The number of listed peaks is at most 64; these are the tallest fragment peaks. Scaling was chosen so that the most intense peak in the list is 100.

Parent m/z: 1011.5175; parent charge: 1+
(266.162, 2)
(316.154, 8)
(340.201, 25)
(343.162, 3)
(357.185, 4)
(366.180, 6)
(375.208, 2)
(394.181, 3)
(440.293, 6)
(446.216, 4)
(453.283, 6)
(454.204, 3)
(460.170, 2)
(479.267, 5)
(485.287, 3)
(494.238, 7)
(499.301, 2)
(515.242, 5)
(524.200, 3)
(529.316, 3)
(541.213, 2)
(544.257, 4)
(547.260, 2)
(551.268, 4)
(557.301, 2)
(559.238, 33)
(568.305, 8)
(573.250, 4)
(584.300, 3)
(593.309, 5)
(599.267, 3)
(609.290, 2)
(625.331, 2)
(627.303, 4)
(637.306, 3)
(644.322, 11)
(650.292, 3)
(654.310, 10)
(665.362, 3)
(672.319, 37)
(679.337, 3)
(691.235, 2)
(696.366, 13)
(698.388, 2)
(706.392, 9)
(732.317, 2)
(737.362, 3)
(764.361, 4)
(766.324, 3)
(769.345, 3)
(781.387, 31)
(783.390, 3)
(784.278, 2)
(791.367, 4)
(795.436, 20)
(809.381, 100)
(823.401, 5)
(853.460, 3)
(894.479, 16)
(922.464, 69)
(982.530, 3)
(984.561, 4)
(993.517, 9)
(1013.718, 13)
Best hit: SEVQDLHLA
Confidence: very high
Formula: C43H70N12O16
Calculated monoisotopic mass: 1010.5033 Da
Share of listed intensity explained: 74%
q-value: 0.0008
From protein: Membrane-bound acylglycerophosphatidylinositol O-acyltransferase MBOAT7 (MBOAT7, Q96N66)
Species: Homo sapiens
Observed mass: 1010.510 Da
What each peak is: b3 (316.154) | y3 (340.201) | internal VQD (343.162) | internal DLH (366.180) | y4 (453.283) | internal DLHL (479.267) | internal QDLH (494.238) | b5 (559.238) | y5 (568.305) | a6 (644.322) | b6-18 (654.310) | b6 (672.319) | y6-17 (679.337) | y6 (696.366) | a7 (781.387) | b7-18 (791.367) | y7 (795.436) | b7 (809.381) | a8 (894.479) | b8 (922.464) | precursor-18 (993.517)

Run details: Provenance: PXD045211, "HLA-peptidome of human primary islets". Species of origin: Homo sapiens. Sample details: material: pancreatic islets; clinical group: non-diabetic donor; treatment: none (untreated); extract: HLA class I-bound peptides (W6/32 immunoprecipitation). The peptides under study were measured in the absence of a protease digestion step. The peptides were measured on timsTOF SCP.